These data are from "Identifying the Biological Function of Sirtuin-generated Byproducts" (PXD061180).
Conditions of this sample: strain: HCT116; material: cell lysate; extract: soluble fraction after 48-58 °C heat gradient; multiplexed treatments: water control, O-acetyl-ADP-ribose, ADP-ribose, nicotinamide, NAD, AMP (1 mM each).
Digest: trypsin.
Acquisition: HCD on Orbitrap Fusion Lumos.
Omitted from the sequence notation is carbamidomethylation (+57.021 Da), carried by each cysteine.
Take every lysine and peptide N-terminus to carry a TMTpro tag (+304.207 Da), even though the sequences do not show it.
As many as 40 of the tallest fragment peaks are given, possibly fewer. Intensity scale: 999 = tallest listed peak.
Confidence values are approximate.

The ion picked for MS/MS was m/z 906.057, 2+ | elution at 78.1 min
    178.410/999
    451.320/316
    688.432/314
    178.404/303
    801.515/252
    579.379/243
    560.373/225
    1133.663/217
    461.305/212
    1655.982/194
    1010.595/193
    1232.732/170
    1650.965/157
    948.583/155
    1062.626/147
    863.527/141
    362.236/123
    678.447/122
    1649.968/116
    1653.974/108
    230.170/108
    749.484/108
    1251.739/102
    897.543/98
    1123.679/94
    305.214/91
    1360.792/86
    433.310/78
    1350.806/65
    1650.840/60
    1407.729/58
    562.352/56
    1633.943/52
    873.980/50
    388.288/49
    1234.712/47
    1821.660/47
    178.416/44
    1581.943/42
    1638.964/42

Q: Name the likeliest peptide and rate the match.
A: {"GVVQLFNAVQK": "confident"}

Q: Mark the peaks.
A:
305.214 → tag ion
362.236 → b1+
433.310 → a2+
451.320 → y1+
461.305 → b2+
560.373 → b3+
579.379 → y2+
678.447 → y3+
688.432 → b4+
749.484 → y4+
801.515 → b5+
863.527 → y5+
897.543 → parent-NH3++
948.583 → b6+
1010.595 → y6+
1062.626 → b7+
1123.679 → y7+
1133.663 → b8+
1232.732 → b9+
1234.712 → y8-NH3+
1251.739 → y8+
1350.806 → y9+
1360.792 → b10+

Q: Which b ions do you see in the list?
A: b1, b2, b3, b4, b5, b6, b7, b8, b9 and b10.

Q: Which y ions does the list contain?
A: y1, y2, y3, y4, y5, y6, y7, y8 and y9.

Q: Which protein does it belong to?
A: RRP15-like protein (RRP15, Q9Y3B9), residues 169 to 179.

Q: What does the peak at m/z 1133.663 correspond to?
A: The ion b8+ accounts for m/z 1133.663: the first 8 residues (GVVQLFNA), charge 1+.